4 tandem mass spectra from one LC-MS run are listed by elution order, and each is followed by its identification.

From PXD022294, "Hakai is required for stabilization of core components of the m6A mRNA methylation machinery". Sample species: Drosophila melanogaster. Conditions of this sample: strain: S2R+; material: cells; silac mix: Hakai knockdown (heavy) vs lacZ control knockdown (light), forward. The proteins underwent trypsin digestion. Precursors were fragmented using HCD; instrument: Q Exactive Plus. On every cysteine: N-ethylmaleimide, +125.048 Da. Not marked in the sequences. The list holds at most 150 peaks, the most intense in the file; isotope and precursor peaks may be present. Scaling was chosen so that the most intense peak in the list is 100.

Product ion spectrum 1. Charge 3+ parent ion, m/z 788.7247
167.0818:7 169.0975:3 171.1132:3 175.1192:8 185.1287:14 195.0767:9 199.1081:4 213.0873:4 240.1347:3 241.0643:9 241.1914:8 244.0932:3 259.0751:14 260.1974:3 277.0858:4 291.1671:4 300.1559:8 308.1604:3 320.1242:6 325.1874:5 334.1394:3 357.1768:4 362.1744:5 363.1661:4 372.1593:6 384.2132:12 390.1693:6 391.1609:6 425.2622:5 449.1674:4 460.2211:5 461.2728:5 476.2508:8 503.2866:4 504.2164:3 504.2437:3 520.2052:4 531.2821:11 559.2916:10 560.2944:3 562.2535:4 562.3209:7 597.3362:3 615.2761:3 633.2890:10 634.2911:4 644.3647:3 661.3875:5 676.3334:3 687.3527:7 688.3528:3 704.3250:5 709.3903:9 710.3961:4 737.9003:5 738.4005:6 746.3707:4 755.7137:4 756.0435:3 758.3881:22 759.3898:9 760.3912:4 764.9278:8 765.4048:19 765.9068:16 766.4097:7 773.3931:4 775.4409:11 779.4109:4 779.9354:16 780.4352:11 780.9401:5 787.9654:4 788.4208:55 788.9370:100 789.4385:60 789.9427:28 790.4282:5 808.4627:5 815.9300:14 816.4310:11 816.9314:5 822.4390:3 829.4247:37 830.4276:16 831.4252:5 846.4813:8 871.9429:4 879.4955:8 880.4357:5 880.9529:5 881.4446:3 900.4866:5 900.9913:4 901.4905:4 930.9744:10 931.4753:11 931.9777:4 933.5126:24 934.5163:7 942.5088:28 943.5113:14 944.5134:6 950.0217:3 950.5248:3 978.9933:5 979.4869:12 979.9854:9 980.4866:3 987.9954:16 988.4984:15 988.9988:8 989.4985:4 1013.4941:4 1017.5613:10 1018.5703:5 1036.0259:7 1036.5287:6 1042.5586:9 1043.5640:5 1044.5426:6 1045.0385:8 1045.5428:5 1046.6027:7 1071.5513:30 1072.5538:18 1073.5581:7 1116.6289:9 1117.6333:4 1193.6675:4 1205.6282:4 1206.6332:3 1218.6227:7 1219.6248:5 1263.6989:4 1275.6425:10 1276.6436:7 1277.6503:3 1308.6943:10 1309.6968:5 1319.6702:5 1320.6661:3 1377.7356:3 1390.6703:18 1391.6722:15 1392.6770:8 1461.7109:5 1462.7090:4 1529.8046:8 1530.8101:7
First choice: [Acetyl]-M[Oxidation]SLNTETPLNYYAVFHHLR (fairly confident)
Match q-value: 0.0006 | Observed mass: 2363.152 Da
Peak labels: {"765.4048": "y12++", "987.9954": "y16++", "765.9068": "y12++ M+1", "988.4984": "y16++ M+1", "815.9300": "y13++", "259.0751": "b2-H2O", "979.4869": "y16-NH3++", "816.4310": "y13++ M+1", "931.4753": "y15++ M+1", "930.9744": "y15++", "709.3903": "y5", "979.9854": "y16-NH3++ M+1", "1042.5586": "y8", "1529.8046": "y12", "1045.0385": "y17++ M+1", "175.1192": "y1", "879.4955": "y7", "988.9988": "y16++ M+2", "1036.0259": "y17-NH3++", "562.3209": "y4", "766.4097": "y12++ M+2", "1530.8101": "y12 M+1", "1044.5426": "y17++", "390.1693": "b3", "372.1593": "b3-H2O", "1036.5287": "y17-NH3++ M+1", "1043.5640": "y8 M+1", "816.9314": "y13++ M+2", "1319.6702": "y10", "325.1874": "PLN internal", "425.2622": "y3", "808.4627": "y6", "362.1744": "a3", "1045.5428": "y17++ M+2", "978.9933": "y16-H2O++", "213.0873": "b2-CH4SO", "710.3961": "y5 M+1", "277.0858": "b2", "931.9777": "y15++ M+2", "1205.6282": "y9", "989.4985": "y16++ M+3", "871.9429": "y14-NH3++", "1206.6332": "y9 M+1", "980.4866": "y16-NH3++ M+2", "1320.6661": "y10 M+1", "504.2164": "b4"}

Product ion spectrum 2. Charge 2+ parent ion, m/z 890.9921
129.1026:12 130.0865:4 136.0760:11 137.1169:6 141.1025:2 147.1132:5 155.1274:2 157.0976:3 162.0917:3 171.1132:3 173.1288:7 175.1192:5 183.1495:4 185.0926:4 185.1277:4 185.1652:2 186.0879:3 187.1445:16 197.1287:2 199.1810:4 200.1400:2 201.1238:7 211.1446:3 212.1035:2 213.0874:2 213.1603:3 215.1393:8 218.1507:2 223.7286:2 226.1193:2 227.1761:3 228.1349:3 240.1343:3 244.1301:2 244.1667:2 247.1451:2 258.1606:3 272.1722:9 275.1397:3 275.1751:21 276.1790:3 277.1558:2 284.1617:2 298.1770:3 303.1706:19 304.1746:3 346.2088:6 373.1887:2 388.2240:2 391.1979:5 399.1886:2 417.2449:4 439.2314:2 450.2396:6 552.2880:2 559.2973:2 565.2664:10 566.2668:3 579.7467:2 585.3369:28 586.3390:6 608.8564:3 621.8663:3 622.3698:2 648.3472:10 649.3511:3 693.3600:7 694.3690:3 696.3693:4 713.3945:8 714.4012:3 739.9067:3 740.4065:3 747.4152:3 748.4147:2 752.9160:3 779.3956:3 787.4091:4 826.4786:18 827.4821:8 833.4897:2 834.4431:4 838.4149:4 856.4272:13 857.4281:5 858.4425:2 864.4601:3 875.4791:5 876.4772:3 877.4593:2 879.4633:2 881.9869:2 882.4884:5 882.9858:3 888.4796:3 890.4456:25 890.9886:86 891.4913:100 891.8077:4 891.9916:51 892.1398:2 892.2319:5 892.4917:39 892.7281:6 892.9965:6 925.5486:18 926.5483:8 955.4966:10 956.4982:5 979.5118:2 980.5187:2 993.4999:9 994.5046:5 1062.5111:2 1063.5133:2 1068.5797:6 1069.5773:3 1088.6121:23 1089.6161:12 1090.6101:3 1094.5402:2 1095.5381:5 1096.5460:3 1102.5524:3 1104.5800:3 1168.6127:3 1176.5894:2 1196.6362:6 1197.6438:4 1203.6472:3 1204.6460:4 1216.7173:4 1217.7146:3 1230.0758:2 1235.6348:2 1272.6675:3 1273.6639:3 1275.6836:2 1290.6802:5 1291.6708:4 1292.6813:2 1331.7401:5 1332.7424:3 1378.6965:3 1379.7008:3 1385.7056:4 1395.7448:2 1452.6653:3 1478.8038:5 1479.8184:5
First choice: [Delta:H(2)C(2)]-LYFDKYVLQPAAAGAK (fairly confident)
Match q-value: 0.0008 | Observed mass: 1779.970 Da
Peak labels: {"891.4913": "parent++ M+1", "890.9886": "parent++", "891.9916": "parent++ M+2", "892.4917": "parent++ M+3", "585.3369": "y7", "1088.6121": "y11", "275.1751": "y3", "303.1706": "b2", "826.4786": "y9", "925.5486": "y10", "856.4272": "b6", "129.1026": "y1-H2O", "1089.6161": "y11 M+1", "136.0760": "Y immonium", "565.2664": "b4", "955.4966": "b7", "713.3945": "y8", "827.4821": "y9 M+1", "926.5483": "y10 M+1", "693.3600": "b5", "201.1238": "y2-NH3", "346.2088": "y4", "450.2396": "b3", "586.3390": "y7 M+1", "1068.5797": "b8", "1196.6362": "b9", "1478.8038": "y14", "147.1132": "y1", "391.1979": "FDK internal", "857.4281": "b6 M+1", "956.4982": "b7 M+1", "1479.8184": "y14 M+1", "1331.7401": "y13", "696.3693": "y8-NH3", "1197.6438": "b9 M+1", "130.0865": "y1-NH3", "417.2449": "y5", "1216.7173": "y12", "838.4149": "b6-H2O", "240.1343": "PAA internal", "740.4065": "y14++ M+1", "714.4012": "y8 M+1", "608.8564": "y12++", "1090.6101": "y11 M+2", "276.1790": "y3 M+1", "739.9067": "y14++", "304.1746": "b2 M+1", "1332.7424": "y13 M+1", "213.1603": "VL internal", "566.2668": "b4 M+1", "1069.5773": "b8 M+1", "694.3690": "b5 M+1", "1217.7146": "y12 M+1", "200.1400": "y2-H2O", "218.1507": "y2", "439.2314": "PAAAGA internal", "185.1652": "VL-CO internal", "244.1301": "DK internal", "881.9869": "parent-H2O++", "226.1193": "QP internal", "1275.6836": "b10-H2O"}

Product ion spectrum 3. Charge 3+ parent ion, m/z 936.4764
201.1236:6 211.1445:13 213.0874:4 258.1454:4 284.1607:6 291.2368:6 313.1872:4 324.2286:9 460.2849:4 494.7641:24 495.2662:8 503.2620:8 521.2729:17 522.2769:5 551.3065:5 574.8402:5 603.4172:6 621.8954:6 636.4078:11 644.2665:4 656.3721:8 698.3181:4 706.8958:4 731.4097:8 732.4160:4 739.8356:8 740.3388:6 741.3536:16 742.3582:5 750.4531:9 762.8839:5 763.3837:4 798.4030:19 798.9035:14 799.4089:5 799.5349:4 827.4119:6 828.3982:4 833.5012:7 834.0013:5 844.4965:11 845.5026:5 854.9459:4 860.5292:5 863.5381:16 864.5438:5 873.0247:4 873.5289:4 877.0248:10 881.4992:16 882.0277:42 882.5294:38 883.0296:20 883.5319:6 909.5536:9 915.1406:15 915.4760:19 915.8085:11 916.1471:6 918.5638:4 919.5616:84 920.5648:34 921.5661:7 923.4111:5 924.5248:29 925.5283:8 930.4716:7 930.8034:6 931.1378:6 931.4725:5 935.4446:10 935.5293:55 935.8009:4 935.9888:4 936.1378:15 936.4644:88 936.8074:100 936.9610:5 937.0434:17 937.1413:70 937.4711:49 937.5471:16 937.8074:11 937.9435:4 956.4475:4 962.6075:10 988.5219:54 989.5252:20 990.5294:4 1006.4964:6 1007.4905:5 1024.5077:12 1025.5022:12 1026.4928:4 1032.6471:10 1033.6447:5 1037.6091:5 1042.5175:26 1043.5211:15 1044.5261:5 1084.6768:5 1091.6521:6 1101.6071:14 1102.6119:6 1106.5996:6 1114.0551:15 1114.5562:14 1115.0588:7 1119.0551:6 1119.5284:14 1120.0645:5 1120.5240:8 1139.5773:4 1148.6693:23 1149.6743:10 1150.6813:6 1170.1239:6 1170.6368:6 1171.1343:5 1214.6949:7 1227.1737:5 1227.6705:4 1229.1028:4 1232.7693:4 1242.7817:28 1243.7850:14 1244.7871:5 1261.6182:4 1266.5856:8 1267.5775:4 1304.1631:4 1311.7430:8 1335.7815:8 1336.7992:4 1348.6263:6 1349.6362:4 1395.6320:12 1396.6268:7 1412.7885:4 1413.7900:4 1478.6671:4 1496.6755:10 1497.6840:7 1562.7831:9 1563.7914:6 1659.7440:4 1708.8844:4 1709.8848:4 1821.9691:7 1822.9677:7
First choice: TTEESLR[Label:13C(6)15N(4)]EYFETYGEVLM[Oxidation]AQIK[Label:13C(6)15N(2)]K[Label:13C(6)15N(2)] (confident)
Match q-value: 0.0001 | Observed mass: 2806.407 Da
Peak labels: {"1148.6693": "y10", "915.4760": "parent-CH4SO+++ M+1", "863.5381": "y7", "915.1406": "parent-CH4SO+++", "1119.5284": "b9", "1395.6320": "b11", "915.8085": "parent-CH4SO+++ M+2", "1496.6755": "b12", "962.6075": "y8", "1149.6743": "y10 M+1", "750.4531": "y6", "1311.7430": "y11", "739.8356": "b12-H2O++", "1266.5856": "b10", "1120.5240": "b9 M+1", "656.3721": "y11++", "1396.6268": "b11 M+1", "930.4716": "parent-H2O+++", "1497.6840": "b12 M+1", "827.4119": "b7", "931.1378": "parent-H2O+++ M+2", "916.1471": "parent-CH4SO+++ M+3", "603.4172": "y5", "740.3388": "b12-H2O++ M+1", "930.8034": "parent-H2O+++ M+1", "1150.6813": "y10 M+2", "291.2368": "y2", "1091.6521": "y9", "574.8402": "y10++", "931.4725": "parent-H2O+++ M+3", "864.5438": "y7 M+1", "1084.6768": "y10-CH4SO", "923.4111": "b15++", "313.1872": "AQI internal", "799.5349": "y7-CH4SO", "1478.6671": "b12-H2O", "706.8958": "y12++", "956.4475": "b8", "1412.7885": "y12", "1659.7440": "b13", "698.3181": "b11++", "1413.7900": "y12 M+1"}

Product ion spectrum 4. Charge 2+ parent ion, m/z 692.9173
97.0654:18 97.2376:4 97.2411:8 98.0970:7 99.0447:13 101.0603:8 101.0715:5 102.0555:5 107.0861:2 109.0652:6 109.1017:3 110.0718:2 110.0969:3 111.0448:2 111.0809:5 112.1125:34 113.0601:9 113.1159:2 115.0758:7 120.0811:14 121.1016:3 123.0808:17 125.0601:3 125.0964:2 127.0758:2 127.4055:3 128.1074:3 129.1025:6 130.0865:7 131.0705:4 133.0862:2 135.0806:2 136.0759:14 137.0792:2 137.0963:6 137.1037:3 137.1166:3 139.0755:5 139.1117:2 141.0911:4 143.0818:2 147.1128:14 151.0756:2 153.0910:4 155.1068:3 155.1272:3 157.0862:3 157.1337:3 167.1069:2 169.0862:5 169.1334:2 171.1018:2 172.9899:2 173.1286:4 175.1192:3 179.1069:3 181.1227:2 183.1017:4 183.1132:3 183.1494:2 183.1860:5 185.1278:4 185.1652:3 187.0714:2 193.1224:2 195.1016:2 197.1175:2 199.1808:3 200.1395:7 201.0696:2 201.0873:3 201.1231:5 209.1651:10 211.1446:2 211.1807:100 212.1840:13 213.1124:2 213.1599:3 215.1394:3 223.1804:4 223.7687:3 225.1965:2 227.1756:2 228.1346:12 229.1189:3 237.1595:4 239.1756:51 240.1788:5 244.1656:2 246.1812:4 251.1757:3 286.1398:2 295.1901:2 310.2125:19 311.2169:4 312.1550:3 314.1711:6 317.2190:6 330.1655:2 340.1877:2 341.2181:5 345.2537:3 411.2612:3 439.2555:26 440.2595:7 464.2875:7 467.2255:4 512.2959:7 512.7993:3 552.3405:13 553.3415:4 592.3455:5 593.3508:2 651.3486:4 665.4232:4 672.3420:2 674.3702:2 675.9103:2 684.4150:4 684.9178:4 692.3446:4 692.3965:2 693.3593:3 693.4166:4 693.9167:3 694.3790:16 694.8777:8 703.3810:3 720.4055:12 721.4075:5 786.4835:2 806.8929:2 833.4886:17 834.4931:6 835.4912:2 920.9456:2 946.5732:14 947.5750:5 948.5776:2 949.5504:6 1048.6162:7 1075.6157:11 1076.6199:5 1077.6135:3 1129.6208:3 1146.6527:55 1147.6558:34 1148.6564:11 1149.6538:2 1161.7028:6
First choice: [Delta:H(2)C(2)]-VIAELLQQFAVK (fairly confident)
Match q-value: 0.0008 | Observed mass: 1383.820 Da
Peak labels: {"211.1807": "a2", "1146.6527": "y10", "239.1756": "b2", "1147.6558": "y10 M+1", "439.2555": "b4", "310.2125": "b3", "833.4886": "y7", "120.0811": "F immonium", "946.5732": "y8", "147.1128": "y1", "552.3405": "b5", "212.1840": "a2 M+1", "720.4055": "y6", "1148.6564": "y10 M+2", "1075.6157": "y9", "98.0970": "a1", "130.0865": "y1-NH3", "440.2595": "b4 M+1", "464.2875": "y4", "129.1025": "y1-H2O", "834.4931": "y7 M+1", "317.2190": "y3", "314.1711": "IAE internal", "721.4075": "y6 M+1", "240.1788": "b2 M+1", "947.5750": "y8 M+1", "1076.6199": "y9 M+1", "102.0555": "E immonium", "592.3455": "y5", "101.0715": "Q immonium", "246.1812": "y2", "185.1278": "IA internal", "553.3415": "b5 M+1", "311.2169": "b3 M+1", "665.4232": "b6", "199.1808": "LL-CO internal", "411.2612": "a4", "157.1337": "IA-CO internal", "201.0873": "AE internal", "1129.6208": "y10-NH3", "703.3810": "y6-NH3", "227.1756": "LL internal", "593.3508": "y5 M+1", "1149.6538": "y10 M+3", "948.5776": "y8 M+2", "835.4912": "y7 M+2"}